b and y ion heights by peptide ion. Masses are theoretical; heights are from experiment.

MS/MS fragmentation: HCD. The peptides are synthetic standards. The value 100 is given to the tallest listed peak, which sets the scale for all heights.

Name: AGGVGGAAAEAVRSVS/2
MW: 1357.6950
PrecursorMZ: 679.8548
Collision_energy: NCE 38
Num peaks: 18
129.066 16 b2
186.087 63 b3
285.156 9 b4
342.177 3 b5
399.199 4 b6
448.251 15 y4
470.236 4 b7
541.273 2 b8
547.320 10 y5
618.357 33 y6
747.400 27 y7
818.437 48 y8
889.474 52 y9
960.511 19 y10
1017.532 33 y11
1074.554 100 y12
1173.622 2 y13
1230.644 1 y14

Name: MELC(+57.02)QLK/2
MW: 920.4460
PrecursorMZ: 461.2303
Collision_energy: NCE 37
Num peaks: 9
147.113 37 y1
260.197 42 y2
261.090 71 b2
374.174 14 b3
388.255 34 y3
534.205 1 b4
548.286 100 y4
661.370 94 y5
790.413 52 y6

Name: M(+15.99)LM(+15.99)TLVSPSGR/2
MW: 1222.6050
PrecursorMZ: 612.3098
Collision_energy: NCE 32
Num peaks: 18
175.119 6 y1
232.140 2 y2
252.132 3 y5 2+
261.127 33 b2
319.172 2 y3
408.162 22 b3
416.225 41 y4
482.250 2 y9 2+
503.257 100 y5
509.210 10 b4
538.792 3 y10 2+
602.326 98 y6
622.294 7 b5
715.410 42 y7
721.362 4 b6
816.457 76 y8
963.493 41 y9
1076.577 3 y10

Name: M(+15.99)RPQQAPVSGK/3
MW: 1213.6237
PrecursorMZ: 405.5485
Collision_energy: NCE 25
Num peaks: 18
147.113 3 y1
204.134 4 y2
244.147 25 y5 2+
265.131 13 b4 2+
279.666 2 y6 2+
291.166 27 y3
304.144 4 b2
329.160 42 b5 2+
364.679 15 b6 2+
390.235 7 y4
456.251 4 y9 2+
487.287 100 y5
529.255 24 b4
534.301 2 y10 2+
558.325 19 y6
657.314 21 b5
686.383 4 y7
728.351 8 b6